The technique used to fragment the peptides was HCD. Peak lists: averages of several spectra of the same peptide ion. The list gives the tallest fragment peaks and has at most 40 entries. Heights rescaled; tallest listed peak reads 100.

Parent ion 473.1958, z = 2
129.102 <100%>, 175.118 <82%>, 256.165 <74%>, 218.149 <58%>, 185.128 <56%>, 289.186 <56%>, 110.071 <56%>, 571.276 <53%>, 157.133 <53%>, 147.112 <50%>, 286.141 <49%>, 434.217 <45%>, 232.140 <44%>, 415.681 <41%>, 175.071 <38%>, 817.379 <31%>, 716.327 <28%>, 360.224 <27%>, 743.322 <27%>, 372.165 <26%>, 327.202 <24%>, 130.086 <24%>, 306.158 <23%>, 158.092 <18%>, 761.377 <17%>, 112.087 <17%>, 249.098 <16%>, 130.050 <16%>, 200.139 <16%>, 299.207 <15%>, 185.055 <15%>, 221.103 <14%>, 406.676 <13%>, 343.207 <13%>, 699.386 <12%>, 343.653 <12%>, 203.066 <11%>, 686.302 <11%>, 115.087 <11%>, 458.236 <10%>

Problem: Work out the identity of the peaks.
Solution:
ion	m/z
H immonium	110.07
R-NH3 immonium	112.09
y1-NH3+	158.09
a2+	175.07
y1+	175.12
b2-H2O+	185.06
b2+	203.07
y4++	286.14
y2+	306.16
y5++	343.65
y6++	372.17
y7-H2O++	406.68
y7++	415.68
y3+	434.22
y4+	571.28
y5+	686.30
y6+	743.32

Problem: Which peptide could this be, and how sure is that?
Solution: DSGDHQMR
How sure: secure